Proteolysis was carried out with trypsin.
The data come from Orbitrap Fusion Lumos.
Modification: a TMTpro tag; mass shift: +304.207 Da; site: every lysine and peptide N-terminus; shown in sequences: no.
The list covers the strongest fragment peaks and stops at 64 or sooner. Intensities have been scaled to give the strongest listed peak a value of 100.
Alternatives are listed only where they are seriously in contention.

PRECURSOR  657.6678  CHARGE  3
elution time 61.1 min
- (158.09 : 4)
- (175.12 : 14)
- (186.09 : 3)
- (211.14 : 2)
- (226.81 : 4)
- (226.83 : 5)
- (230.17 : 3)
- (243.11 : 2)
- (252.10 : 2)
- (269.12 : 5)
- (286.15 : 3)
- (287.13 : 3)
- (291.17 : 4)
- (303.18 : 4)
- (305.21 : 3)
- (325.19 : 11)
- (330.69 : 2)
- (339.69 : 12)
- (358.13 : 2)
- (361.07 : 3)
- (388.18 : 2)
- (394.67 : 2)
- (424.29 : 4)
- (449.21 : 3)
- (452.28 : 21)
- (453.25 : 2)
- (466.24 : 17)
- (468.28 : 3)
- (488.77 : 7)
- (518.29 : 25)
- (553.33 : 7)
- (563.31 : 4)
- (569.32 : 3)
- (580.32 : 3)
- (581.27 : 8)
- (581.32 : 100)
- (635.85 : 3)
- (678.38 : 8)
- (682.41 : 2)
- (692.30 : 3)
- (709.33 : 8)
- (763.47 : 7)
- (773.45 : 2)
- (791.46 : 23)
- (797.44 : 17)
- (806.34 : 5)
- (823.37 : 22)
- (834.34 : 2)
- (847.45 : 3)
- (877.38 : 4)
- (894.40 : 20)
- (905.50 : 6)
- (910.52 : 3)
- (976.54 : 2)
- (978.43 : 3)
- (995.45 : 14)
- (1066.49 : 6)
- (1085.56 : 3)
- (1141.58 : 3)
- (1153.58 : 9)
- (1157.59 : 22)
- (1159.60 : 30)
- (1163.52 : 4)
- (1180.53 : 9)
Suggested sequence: FEPLNATANQDYQR
Conf.: 0.99
Mods: only the fixed ones
Calculated monoisotopic mass: 1969.9818 Da
Mass error: -0.1 ppm
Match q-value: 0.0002
Residues whose order the peaks leave open: none
Labelled peaks:
- (158.09 : 4) (y(1)-NH3)
- (175.12 : 14) (y(1))
- (186.09 : 3) (internal NA)
- (211.14 : 2) (internal PL)
- (226.81 : 4) (n/a)
- (226.83 : 5) (n/a)
- (230.17 : 3) (n/a)
- (243.11 : 2) (internal NQ)
- (252.10 : 2) (n/a)
- (269.12 : 5) (internal NAT-H2O)
- (286.15 : 3) (y(2)-NH3)
- (287.13 : 3) (internal NAT)
- (291.17 : 4) (n/a)
- (303.18 : 4) (y(2))
- (305.21 : 3) (tag ion)
- (325.19 : 11) (internal PLN)
- (330.69 : 2) (n/a)
- (339.69 : 12) (n/a)
- (358.13 : 2) (internal NQD)
- (361.07 : 3) (n/a)
- (388.18 : 2) (n/a)
- (394.67 : 2) (n/a)
- (424.29 : 4) (a(1))
- (449.21 : 3) (y(3)-NH3)
- (452.28 : 21) (b(1))
- (453.25 : 2) (n/a)
- (466.24 : 17) (y(3))
- (468.28 : 3) (n/a)
- (488.77 : 7) (n/a)
- (518.29 : 25) (n/a)
- (553.33 : 7) (a(2))
- (563.31 : 4) (b(2)-H2O)
- (569.32 : 3) (n/a)
- (580.32 : 3) (n/a)
- (581.27 : 8) (y(4))
- (581.32 : 100) (b(2))
- (635.85 : 3) (n/a)
- (678.38 : 8) (b(3))
- (682.41 : 2) (n/a)
- (692.30 : 3) (y(5)-NH3)
- (709.33 : 8) (y(5))
- (763.47 : 7) (a(4))
- (773.45 : 2) (b(4)-H2O)
- (791.46 : 23) (b(4))
- (797.44 : 17) (n/a)
- (806.34 : 5) (y(6)-NH3)
- (823.37 : 22) (y(6))
- (834.34 : 2) (n/a)
- (847.45 : 3) (n/a)
- (877.38 : 4) (y(7)-NH3)
- (894.40 : 20) (y(7))
- (905.50 : 6) (b(5))
- (910.52 : 3) (n/a)
- (976.54 : 2) (b(6))
- (978.43 : 3) (y(8)-NH3)
- (995.45 : 14) (y(8))
- (1066.49 : 6) (y(9))
- (1085.56 : 3) (n/a)
- (1141.58 : 3) (n/a)
- (1153.58 : 9) (n/a)
- (1157.59 : 22) (n/a)
- (1159.60 : 30) (n/a)
- (1163.52 : 4) (y(10)-NH3)
- (1180.53 : 9) (y(10))
Likely co-fragmented peptide: YTIDLTER [z=2] - y(4) 518.29, b(2) 569.32, b(3) 682.41, b(4) 797.44, y(7) 847.45, b(5) 910.52